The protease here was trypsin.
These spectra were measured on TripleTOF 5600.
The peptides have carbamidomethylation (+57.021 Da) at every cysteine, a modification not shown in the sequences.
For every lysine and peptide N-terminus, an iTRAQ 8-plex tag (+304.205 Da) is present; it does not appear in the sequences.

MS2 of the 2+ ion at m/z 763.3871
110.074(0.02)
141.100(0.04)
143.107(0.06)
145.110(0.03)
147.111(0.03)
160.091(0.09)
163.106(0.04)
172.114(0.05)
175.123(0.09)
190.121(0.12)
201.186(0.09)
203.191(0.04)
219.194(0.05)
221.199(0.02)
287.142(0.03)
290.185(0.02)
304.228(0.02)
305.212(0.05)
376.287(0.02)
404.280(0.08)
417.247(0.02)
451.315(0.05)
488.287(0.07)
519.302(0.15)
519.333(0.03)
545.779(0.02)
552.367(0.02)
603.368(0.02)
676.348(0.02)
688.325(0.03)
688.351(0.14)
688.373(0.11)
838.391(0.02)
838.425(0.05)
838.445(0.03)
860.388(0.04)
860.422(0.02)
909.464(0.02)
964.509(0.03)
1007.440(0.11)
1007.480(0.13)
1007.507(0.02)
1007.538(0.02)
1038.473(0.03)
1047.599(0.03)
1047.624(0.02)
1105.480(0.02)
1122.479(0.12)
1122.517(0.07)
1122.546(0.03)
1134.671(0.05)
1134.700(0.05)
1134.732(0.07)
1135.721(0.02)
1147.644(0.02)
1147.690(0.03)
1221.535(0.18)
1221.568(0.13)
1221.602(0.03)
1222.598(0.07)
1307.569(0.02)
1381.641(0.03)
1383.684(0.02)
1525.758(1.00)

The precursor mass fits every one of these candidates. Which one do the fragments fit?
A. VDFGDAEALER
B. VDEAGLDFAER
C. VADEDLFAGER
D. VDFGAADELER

The answer is A. b and y ions that find a matching peak: 10 for A, 4 for B, 2 for C and 6 for D.

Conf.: 0.99
Ions assigned:
| m/z | ion |
|---|---|
| 417.247 | y3 |
| 488.287 | y4 |
| 688.373 | y6 |
| 860.422 | y8 |
| 1007.480 | y9 |
| 1122.517 | y10 |
| 404.280 | b1 |
| 519.302 | b2 |
| 838.425 | b5 |
| 909.464 | b6 |
| 1105.480 | y10-NH3 |
| 376.287 | a1 |
| 305.212 | tag ion |